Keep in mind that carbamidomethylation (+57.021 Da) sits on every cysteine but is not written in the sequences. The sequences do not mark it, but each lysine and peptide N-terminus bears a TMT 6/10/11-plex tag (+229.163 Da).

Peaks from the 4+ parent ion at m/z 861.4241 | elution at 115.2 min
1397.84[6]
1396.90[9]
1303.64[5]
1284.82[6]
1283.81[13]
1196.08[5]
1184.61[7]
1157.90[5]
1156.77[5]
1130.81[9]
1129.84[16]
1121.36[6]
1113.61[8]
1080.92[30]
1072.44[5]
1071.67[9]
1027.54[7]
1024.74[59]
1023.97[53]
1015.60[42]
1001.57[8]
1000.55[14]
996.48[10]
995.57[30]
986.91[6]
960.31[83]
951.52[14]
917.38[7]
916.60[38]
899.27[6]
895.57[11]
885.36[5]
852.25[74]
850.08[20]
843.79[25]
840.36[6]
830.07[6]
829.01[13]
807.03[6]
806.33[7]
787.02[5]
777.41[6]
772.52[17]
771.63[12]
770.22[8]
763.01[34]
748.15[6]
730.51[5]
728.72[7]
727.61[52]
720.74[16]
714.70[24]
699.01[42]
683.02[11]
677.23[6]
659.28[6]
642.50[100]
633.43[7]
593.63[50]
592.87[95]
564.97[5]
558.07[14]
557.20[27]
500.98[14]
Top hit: EGDIQIDIAVIGASECDNQGNCNGLHGK
Assignment confidence: very strong
Molecular formula: C136[13C]8H234N40[15N]2O51S2; Theoretical neutral mass: 3441.6659 Da; Error: +0.4 ppm; Matched intensity: 48%; Backbone bonds with an ion: 10 of 27; From protein: Citrate lyase alpha chain (PAPYR_9652, A0ABQ8U7X2); Measured neutral mass: 3441.667 Da; Stretches of unproven order: E1-Q5, I6-D7, E15-G20, N21-K28
Interpreted peaks: 500.98 is b7^2, 564.97 is y8^2, 642.50 is b10^2, 683.02 is y17^3, 699.01 is b11^2, 714.70 is y11^2 or y18-H2O^3, 720.74 is y18^3, 727.61 is b12^2, 772.52 is b5, 916.60 is y14^2, 960.31 is y15^2, 995.57 is y16^2, 1000.55 is b7, 1001.57 is b7 iso1, 1023.97 is y17^2, 1071.67 is y18-H2O^2, 1080.92 is y18^2, 1113.61 is b8, 1129.84 is b19^2 or y19^2, 1184.61 is b9, 1283.81 is b10, 1284.82 is b10 iso1, 1396.90 is b11, 1397.84 is b11 iso1

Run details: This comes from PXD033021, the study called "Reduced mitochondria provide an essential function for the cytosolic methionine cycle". The sample was sourced from Paratrimastix pyriformis. Experimental condition: material: cells; tmt channels: differential centrifugation subcellular fractions (LOPIT). Digestion enzyme: trypsin. Instrument: Orbitrap Fusion, CID. Low-resolution MS/MS; allow 0.5 m/z on fragment masses.